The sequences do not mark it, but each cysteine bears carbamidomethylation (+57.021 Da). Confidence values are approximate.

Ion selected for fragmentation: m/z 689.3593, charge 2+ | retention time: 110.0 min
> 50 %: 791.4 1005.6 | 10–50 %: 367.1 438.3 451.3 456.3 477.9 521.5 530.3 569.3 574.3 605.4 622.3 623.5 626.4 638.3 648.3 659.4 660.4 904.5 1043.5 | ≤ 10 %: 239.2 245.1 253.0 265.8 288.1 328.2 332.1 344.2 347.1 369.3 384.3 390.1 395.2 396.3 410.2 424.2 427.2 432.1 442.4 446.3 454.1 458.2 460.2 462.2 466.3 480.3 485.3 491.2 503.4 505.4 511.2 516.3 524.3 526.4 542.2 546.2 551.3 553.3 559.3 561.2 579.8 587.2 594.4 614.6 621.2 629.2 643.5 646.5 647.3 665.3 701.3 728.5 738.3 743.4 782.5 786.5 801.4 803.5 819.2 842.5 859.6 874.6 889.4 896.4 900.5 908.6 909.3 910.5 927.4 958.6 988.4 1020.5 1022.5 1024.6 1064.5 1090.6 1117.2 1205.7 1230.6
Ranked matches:
#1 ATGE(+14.02)TLNPEYLR	probable
Formula: C60H96N16O21 | Theoretical neutral mass: 1376.6936 Da | Precursor error: +7.6 ppm | Explained intensity: 36% | Bonds covered: 7 of 11 | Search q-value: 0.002 | Measured neutral mass: 1376.704 Da | Residues the ladder does not order: A1-T2, G3-E4, P8-E9, L11-R12
Labelled peaks: 791.4 -> y6; 1005.6 -> y8; 904.5 -> y7; 569.3 -> b6-H2O; 451.3 -> y3; 660.4 -> y5-NH3; 456.3 -> b5-H2O; 659.4 -> y5-H2O; 587.2 -> b6; 559.3 -> a6; 701.3 -> b7; 1205.7 -> y10; 927.4 -> b9; 446.3 -> a5; 288.1 -> y2; 1090.6 -> b10

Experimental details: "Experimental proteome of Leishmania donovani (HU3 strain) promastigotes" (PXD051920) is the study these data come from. The sample was taken from Leishmania donovani. Recorded for this sample: strain: HU3; material: promastigote cells; time: mid-logarithmic growth phase; medium: RPMI with 10% fetal bovine serum and hemin. The protease here was trypsin. Run on LTQ Orbitrap Velos. MS2 resolution: low (0.5 m/z tolerance).